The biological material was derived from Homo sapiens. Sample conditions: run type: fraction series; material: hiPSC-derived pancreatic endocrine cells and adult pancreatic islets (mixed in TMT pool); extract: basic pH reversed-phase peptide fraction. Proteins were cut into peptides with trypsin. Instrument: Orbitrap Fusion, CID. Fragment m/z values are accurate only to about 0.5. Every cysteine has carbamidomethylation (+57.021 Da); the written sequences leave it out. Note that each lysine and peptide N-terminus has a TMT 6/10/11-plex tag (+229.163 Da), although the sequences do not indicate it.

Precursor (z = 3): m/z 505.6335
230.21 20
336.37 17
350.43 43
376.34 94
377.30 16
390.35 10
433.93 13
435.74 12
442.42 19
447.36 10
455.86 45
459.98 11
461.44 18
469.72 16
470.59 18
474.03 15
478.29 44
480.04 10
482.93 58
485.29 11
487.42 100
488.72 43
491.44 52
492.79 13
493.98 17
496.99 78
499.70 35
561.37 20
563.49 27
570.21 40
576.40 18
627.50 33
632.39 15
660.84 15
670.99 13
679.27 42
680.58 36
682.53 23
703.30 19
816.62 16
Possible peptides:
1) LRAEIAEIQSR (firm, 99%)
Molecular formula: C62[13C]4H116N19[15N]O20
Calculated mass: 1513.8779 Da
Error: +0.5 ppm
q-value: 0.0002
From protein: RalA-binding protein 1 (RALBP1, Q15311)
Position in protein: 517-527
Taxon: Homo sapiens
Precursor neutral mass: 1513.879 Da
Annotation:
390.35  y3 +QSR
632.39  y5 +EI
703.30  y6 +A
570.21  b3 +LRA
350.43  b4++ +E
442.42  b6++ +IA
563.49  b8++ +EI
627.50  b9++ +Q
670.99  b10++ +S
485.29  y4-H2O
499.70  precursor-H2O+++